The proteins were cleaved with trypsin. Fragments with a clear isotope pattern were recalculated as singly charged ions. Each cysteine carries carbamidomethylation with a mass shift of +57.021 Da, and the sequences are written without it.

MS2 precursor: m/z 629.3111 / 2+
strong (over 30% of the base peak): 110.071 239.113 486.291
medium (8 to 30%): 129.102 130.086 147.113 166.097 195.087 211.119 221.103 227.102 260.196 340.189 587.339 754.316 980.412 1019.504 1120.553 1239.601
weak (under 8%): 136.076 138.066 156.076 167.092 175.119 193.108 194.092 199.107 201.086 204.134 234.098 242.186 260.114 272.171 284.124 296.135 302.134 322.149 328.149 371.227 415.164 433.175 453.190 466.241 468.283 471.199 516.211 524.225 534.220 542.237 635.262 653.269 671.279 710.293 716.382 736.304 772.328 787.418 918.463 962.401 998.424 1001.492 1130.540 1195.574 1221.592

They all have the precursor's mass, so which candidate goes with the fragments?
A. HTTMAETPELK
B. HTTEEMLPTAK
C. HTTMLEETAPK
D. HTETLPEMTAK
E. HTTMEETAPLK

Option A. Matching b and y ions: 15 for A, 5 for B, 7 for C, 4 for D and 9 for E.

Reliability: very strong, 99%
Annotation: 110.071 immonium H, 129.102 y1-H2O, 130.086 y1-NH3, 147.113 y1, 199.107 internal-TP, 201.086 internal-AE, 211.119 a2, 221.103 b2-H2O, 227.102 internal-PE, 239.113 b2, 242.186 y2-H2O, 260.196 y2, 284.124 internal-AET-H2O, 302.134 internal-AET, 322.149 b3-H2O, 328.149 internal-ETP, 340.189 internal-PEL, 371.227 y3-H2O, 433.175 internal-TMAE, 453.190 b4-H2O, 468.283 y4-H2O, 471.199 b4, 486.291 y4, 524.225 b5-H2O, 542.237 b5, 587.339 y5, 653.269 b6-H2O, 671.279 b6, 716.382 y6, 754.316 b7-H2O, 772.328 b7, 787.418 y7, 918.463 y8, 980.412 b9-H2O, 998.424 b9, 1001.492 y9-H2O, 1019.504 y9, 1120.553 y10